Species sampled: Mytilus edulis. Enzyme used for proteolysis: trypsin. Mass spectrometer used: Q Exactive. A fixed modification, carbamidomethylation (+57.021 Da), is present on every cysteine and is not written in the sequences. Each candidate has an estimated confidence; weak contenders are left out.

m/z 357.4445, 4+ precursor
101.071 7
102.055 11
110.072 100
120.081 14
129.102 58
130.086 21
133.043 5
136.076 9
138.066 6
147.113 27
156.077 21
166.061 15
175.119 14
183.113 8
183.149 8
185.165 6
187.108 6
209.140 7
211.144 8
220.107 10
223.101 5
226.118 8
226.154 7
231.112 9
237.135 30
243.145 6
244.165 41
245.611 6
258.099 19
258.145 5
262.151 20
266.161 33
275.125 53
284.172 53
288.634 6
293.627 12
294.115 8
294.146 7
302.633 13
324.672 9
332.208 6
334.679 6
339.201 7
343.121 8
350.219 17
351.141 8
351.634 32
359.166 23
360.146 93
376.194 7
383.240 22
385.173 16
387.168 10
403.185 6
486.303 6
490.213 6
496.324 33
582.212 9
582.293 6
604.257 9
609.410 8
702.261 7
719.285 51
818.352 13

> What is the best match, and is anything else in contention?
#1 HHQSNDVILVHK | 99%

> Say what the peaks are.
[(101.071, "immonium Q"), (110.072, "immonium H"), (129.102, "y1-H2O"), (130.086, "y1-NH3"), (138.066, "b2++"), (147.113, "y1"), (209.140, "internal-VH-CO"), (237.135, "internal-VH"), (245.611, "b4++"), (266.161, "y2-H2O"), (275.125, "b2"), (284.172, "y2"), (293.627, "b5-H2O++"), (302.633, "b5++"), (350.219, "internal-LVH"), (351.141, "b6-H2O++"), (351.634, "b6-NH3++"), (360.146, "b6++"), (383.240, "y3"), (385.173, "b3-H2O"), (403.185, "b3"), (490.213, "b4"), (496.324, "y4"), (604.257, "b5"), (609.410, "y5"), (702.261, "b6-NH3"), (719.285, "b6"), (818.352, "b7")]

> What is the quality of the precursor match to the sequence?
The m/z should be 357.4442 in theory, so the error is +0.8 ppm.